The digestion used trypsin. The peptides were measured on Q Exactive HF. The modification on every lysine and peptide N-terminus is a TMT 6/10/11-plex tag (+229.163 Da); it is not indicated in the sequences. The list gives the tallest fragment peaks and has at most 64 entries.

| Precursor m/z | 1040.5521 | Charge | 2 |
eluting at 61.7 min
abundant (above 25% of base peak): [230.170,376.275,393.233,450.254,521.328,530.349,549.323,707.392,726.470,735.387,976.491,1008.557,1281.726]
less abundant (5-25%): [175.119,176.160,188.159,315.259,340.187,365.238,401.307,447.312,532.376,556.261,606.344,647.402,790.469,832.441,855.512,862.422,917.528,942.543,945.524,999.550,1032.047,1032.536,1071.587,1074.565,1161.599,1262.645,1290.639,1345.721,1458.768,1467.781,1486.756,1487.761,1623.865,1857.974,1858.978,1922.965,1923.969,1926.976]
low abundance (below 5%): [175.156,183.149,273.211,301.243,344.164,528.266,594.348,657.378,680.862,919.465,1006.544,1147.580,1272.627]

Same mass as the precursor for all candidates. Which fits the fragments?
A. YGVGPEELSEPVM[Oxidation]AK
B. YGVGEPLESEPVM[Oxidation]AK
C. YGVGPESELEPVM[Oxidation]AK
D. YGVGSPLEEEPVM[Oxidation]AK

B. b and y ion matches: 14 for A, 17 for B, 13 for C and 11 for D.

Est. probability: 99%
Explained peaks:
376.275,y_1
447.312,y_2
594.348,y_3
790.469,y_5
1006.544,y_7
1345.721,y_10
393.233,b_1
450.254,b_2
549.323,b_3
606.344,b_4
735.387,b_5
832.441,b_6
945.524,b_7
1074.565,b_8
1161.599,b_9
1290.639,b_10
1486.756,b_12
530.349,y_3-CH4SO
726.470,y_5-CH4SO
855.512,y_6-CH4SO
942.543,y_7-CH4SO
1071.587,y_8-CH4SO
1281.726,y_10-CH4SO
1467.781,y_12-CH4SO
1272.627,b_10-H2O
365.238,a_1
521.328,a_3
707.392,a_5
917.528,a_7
1262.645,a_10
1458.768,a_12
1008.557,p-CH4SO²⁺
1032.047,p-NH3²⁺
340.187,int EPL
344.164,int PVM[Oxidation]
556.261,int PLESE
230.170,tag ion
1487.761,b_12+i